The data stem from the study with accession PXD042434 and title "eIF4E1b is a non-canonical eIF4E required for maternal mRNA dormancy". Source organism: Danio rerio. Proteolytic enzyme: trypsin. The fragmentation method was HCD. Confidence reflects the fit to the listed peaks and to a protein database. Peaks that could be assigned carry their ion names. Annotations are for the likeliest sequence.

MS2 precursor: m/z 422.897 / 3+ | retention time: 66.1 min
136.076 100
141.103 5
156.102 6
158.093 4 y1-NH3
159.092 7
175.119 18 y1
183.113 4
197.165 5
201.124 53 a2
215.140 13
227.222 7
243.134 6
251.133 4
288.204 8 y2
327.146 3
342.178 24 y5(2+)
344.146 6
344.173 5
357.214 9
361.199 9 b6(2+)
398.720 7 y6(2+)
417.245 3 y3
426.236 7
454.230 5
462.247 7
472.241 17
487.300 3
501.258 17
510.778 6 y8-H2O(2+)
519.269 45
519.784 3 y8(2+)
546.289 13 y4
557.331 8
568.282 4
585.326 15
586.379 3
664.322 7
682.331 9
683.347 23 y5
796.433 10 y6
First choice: DIEIIHEELR (confidence 0.99)
PTMs: none
Matched intensity: 36%
Cleavages seen: 7 of 9
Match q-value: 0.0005
From protein: Obg-like ATPase 1 (ola1, Q7ZU42)
Another precursor seems to contribute: KLDDLYGTWR (3+), giving b3 = 357.21, y3 = 462.25, b4 = 472.24, y4 = 519.27, b5 = 585.33, y5 = 682.33